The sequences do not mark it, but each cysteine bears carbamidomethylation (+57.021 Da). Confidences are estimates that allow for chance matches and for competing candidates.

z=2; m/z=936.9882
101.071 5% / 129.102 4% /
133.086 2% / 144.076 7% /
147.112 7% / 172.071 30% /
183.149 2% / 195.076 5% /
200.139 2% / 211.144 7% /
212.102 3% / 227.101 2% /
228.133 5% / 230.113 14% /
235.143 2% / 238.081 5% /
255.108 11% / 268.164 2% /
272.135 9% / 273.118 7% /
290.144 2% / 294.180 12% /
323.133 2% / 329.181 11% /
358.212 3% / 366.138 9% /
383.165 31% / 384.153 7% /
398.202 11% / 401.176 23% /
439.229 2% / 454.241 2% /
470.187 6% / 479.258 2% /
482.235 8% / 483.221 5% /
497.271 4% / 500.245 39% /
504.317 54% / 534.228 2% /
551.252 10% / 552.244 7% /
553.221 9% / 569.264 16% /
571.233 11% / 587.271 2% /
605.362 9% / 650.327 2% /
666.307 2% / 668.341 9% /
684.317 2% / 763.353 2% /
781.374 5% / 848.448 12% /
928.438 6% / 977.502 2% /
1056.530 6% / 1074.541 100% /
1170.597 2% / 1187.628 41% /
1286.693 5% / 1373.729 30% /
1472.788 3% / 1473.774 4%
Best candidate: [+43.0058]-QTQVSVLPEGGETPLFK
How sure: probable
Elemental formula: C83H133N21O28; Share of listed intensity explained: 83%; Backbone bonds with an ion: 12 of 16; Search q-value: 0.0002; Observed mass: 1871.962 Da; Residues the ladder does not order: P8-E9, G10-E12, P14-L15
Fragment matches:
ion	m/z
y1	147.112
y2	294.180
y4	504.317
y5	605.362
y8	848.448
y10	1074.541
y11	1187.628
y12	1286.693
y13	1373.729
y14	1472.788
b1	172.071
b2	273.118
b3	401.176
b4	500.245
b5	587.271
y1-H2O	129.102
y10-H2O	1056.530
y11-NH3	1170.597
b2-H2O	255.108
b3-H2O	383.165
b3-NH3	384.153
b4-H2O	482.235
b4-NH3	483.221
b5-H2O	569.264
b6-H2O	668.341
a1	144.076
internal LP-CO	183.149
internal QV-CO	200.139
internal LP	211.144
internal TQ-H2O	212.102
internal PE	227.101
internal QV	228.133
internal TQ	230.113
internal TQV	329.181
internal PLF	358.212
internal PEGGE	470.187
internal PEGGET	571.233
immonium Q	101.071

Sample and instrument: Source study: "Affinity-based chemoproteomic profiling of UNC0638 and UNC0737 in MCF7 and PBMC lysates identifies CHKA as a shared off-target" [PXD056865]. The origin of the sample is Homo sapiens. The peptides result from digestion with trypsin. MS/MS acquired on Q Exactive. Peaks come from MaxQuant's processed lists, in which most multiply charged fragments are given as 1+.